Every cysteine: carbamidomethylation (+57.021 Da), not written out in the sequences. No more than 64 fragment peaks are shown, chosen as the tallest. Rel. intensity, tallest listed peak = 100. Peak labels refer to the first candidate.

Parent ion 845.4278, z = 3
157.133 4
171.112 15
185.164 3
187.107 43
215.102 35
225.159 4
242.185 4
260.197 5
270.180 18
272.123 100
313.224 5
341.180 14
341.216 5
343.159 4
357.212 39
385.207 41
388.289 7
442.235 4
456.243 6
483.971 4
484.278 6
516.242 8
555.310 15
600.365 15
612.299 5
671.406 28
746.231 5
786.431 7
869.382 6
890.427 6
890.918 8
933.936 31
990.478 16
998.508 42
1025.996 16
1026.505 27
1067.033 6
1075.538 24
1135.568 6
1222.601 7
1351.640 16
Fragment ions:
171.112 → internal GI
187.107 → a2
215.102 → b2
242.185 → y2-H2O
260.197 → y2
270.180 → internal VGI
272.123 → b3
341.180 → internal PDK
341.216 → internal GIVA
357.212 → a4
385.207 → b4
388.289 → y3
484.278 → b5
555.310 → b6
600.365 → y5
671.406 → y6
786.431 → y7
890.427 → y16²⁺
933.936 → y17²⁺
990.478 → y18²⁺
998.508 → y9
1025.996 → y19²⁺
1026.505 → y19²⁺ iso1
1067.033 → y20-NH3²⁺
1075.538 → y20²⁺
1135.568 → y10
1222.601 → y11
1351.640 → y12
Candidates:
1. DVGIVAISSNNIESHPDDAPDKLK (secure)
Modified residues: none
Precursor error: -1.8 ppm
Matched intensity: 90%
Cleavages seen: 16 of 23
Observed mass: 2533.262 Da
Order not fixed by the main ion series: D1-V2, S9-I12, P16-D17, P20-D21, L23-K24

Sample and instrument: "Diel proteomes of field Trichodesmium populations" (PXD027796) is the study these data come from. The proteins had been digested by trypsin. Recorded on Q Exactive HF.